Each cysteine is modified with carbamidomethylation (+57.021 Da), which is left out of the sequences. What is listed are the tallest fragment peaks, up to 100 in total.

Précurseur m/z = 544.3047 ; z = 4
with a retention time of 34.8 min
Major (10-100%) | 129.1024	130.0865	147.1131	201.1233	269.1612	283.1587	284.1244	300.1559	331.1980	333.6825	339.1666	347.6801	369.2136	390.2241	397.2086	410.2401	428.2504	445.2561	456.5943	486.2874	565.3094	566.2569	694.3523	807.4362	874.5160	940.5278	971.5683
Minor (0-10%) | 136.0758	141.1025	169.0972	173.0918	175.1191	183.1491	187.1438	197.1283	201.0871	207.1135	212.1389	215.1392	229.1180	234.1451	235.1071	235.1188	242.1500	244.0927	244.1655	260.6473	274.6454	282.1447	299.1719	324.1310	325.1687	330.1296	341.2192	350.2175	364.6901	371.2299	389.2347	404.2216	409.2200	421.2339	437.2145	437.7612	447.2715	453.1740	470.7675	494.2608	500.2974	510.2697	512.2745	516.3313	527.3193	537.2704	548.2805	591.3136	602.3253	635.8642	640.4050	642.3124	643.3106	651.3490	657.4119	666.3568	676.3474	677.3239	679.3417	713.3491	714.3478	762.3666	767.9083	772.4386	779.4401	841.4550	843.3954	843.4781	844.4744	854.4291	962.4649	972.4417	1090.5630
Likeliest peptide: KLEGHELPADLPPHLVPPSK
Posterior probability: 0.99
Runners-up: -
Mods: none
Elemental formula: C100H160N26O28
Theoretical neutral mass: 2173.1895 Da
Share of listed intensity explained: 68%
Taxon: Homo sapiens
Precursor neutral mass: 2173.190 Da
Identified fragments: y1-H2O (129.1024), y1-NH3 (130.0865), int(PA-CO) (141.1025), y1 (147.1131), int(PA) (169.0972), int(VP) (197.1283), int(DL-CO) (201.1233), int(DL) (229.1180), y2 (234.1451), int(PH) (235.1188), b5-NH3++ (274.6454), int(PPS) (282.1447), b5++ (283.1587), int(PAD) (284.1244), int(LEG) (300.1559), int(EGH) (324.1310), y3 (331.1980), b6-NH3++ (339.1666), b6++ (347.6801), int(HLV) (350.2175), b3 (371.2299), y7++ (389.2347), int(LPAD) (397.2086), b7++ (404.2216), b4-H2O (410.2401), b4 (428.2504), int(LEGH) (437.2145), y8++ (437.7612), int(LPPH) (445.2561), int(PHLV) (447.2715), int(EGHE) (453.1740), y13+++ (456.5943), y9++ (486.2874), int(PADLP) (494.2608), b14+++ (512.2745), y5 (527.3193), b10-NH3++ (537.2704), b5-NH3 (548.2805), b5 (565.3094), int(PADLPP) (591.3136), b11++ (602.3253), y12++ (635.8642), y6 (640.4050), a6 (666.3568), b6-H2O (676.3474), b6-NH3 (677.3239), b6 (694.3523), b14++ (767.9083), a7 (779.4401), b7 (807.4362), y8 (874.5160), y9 (971.5683), b10 (1090.5630)

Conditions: The sample was obtained from Homo sapiens. Conditions of this sample: clinical group: histologically normal; time: adult; material: monocytes; extract: basic reversed-phase peptide fractionation; method: basic reversed-phase fractionation, LTQ Orbitrap Elite; fraction: 13. Fragmentation | HCD.